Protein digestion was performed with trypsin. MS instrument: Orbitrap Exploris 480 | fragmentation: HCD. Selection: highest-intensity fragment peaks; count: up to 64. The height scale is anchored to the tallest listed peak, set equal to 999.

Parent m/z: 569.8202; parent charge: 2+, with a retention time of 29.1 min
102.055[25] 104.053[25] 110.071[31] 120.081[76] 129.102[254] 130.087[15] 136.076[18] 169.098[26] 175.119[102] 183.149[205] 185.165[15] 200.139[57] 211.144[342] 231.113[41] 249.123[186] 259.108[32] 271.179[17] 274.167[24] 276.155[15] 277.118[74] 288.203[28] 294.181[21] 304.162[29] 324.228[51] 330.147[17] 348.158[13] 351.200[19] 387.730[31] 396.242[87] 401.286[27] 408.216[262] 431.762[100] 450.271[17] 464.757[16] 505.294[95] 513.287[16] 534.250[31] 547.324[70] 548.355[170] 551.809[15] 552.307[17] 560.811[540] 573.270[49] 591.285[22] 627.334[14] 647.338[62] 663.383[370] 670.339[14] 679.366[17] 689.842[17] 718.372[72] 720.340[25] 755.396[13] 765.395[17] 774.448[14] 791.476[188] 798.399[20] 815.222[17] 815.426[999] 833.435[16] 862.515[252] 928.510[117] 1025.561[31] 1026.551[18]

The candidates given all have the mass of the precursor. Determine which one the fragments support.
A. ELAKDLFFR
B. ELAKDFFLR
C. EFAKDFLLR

C, i.e. EFAKDFLLR. Match counts for b and y ions: 2 for A, 3 for B and 12 for C.

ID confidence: strong
Labelled peaks: 102.055: a1, 120.081: immonium F, 175.119: y1, 200.139: internal AK, 249.123: a2, 259.108: b2-H2O, 271.179: y2-NH3, 277.118: b2, 288.203: y2, 330.147: b3-H2O, 348.158: b3, 387.730: y6-NH3²⁺, 396.242: y6²⁺, 401.286: y3, 431.762: y7²⁺, 505.294: y8²⁺, 548.355: y4, 560.811: p-H2O²⁺, 573.270: b5-H2O, 663.383: y5, 720.340: b6-H2O, 774.448: y6-NH3, 791.476: y6, 862.515: y7
Apparently also in the isolation window: LPIPALTEER/2 at m/z 569.83, with 211.144: b2, 304.162: y2, 324.228: b3, 534.250: y4, 647.338: y5, 718.372: y6, 815.426: y7, 928.510: y8, 1025.561: y9